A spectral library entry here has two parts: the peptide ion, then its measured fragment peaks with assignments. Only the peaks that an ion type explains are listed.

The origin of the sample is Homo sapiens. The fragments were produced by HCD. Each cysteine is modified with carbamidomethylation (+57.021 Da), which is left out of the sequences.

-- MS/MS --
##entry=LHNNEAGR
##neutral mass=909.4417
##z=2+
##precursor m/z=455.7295
MZ,height,Annotation
110.0723,48,imm(H)
158.0930,8,y1-17
175.1199,22,y1
215.1161,5,y2-17
223.1562,8,a2
232.1415,13,y2
233.1418,5,b2-18
251.1515,28,b2
252.1101,8,internal HN
286.1533,4,y3-17
303.1786,33,y3
358.1375,5,internal NNE
365.1958,6,b3
390.6765,10,y7-17^2
399.1881,67,y7^2
414.2128,13,y4-18
432.2218,11,y4
529.2401,10,y5-17
546.2665,28,y5
643.2841,22,y6-17
660.3093,100,y6
797.3687,20,y7
Confidence in the match: 99%

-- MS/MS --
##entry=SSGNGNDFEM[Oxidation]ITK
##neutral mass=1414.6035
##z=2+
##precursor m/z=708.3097
MZ,height,Annotation
129.1029,4,y1-18
147.0769,11,a2
147.1134,30,y1
175.0721,23,b2
214.0833,11,b3-18
248.1613,50,y2
346.1374,20,b4
361.2452,19,y3
386.1322,5,b5-17
403.1574,5,b5
500.1757,5,b6-17
508.2828,23,y4
592.7665,19,y10^2
612.2703,15,y11-18^2
615.1998,10,b7-17
621.2792,39,y11^2
632.2307,8,b7
637.3229,32,y5
664.7947,21,y12^2
676.3145,11,precursor-64^2
699.3044,66,precursor-18^2
699.7969,100,precursor-17^2
784.3939,31,y6
899.4221,38,y7
1013.4671,24,y8
1070.4854,48,y9
1241.5491,13,y11
Confidence in the match: 99%